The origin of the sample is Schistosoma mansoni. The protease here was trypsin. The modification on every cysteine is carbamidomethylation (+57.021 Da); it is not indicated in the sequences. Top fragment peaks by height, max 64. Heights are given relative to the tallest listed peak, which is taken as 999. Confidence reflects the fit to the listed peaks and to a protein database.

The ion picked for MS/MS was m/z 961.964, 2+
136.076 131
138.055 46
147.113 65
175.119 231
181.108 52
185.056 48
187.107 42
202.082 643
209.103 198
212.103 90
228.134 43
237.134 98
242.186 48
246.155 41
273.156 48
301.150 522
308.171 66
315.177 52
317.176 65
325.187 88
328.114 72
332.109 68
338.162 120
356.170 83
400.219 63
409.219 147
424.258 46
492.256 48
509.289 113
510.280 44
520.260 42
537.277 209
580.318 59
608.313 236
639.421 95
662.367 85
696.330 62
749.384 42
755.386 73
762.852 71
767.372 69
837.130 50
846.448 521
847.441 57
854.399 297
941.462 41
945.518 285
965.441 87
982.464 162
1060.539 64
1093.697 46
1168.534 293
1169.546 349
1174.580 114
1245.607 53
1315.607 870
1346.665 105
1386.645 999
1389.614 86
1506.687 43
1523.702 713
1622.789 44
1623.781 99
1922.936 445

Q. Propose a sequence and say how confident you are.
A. SNVVHAFWQSASAEYAR (prob. 99%)

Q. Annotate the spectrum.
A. y1 +R at 175.119 | y2 +A at 246.155 | y3 +Y at 409.219 | y6 +SAE at 696.330 | y7 +A at 767.372 | y8 +S at 854.399 | y9 +Q at 982.464 | y10 +W at 1168.534 | y11 +F at 1315.607 | y12 +A at 1386.645 | y13 +H at 1523.702 | b2 +SN at 202.082 | b3 +V at 301.150 | b4 +V at 400.219 | b5 +H at 537.277 | b6 +A at 608.313 | b7 +F at 755.386 | b8 +W at 941.462 | y13-NH3 at 1506.687 | b2-NH3 at 185.056 | a3 at 273.156 | a6 at 580.318 | int(HA-CO) at 181.108 | int(HA) at 209.103 | int(VH) at 237.134 | int(VHA) at 308.171 | int(HAF) at 356.170 | Y immonium at 136.076 | y10 iso1 at 1169.546

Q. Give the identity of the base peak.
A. The annotation at m/z 1386.645 is y12, which stands for the last 12 residues (AFWQSASAEYAR), charge 1+.

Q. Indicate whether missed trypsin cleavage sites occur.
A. No.

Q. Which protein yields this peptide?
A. SARC (Q32TF5), residues 158 to 174 (shared; other genes: 1).

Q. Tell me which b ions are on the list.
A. b2, b3, b4, b5, b6, b7 and b8.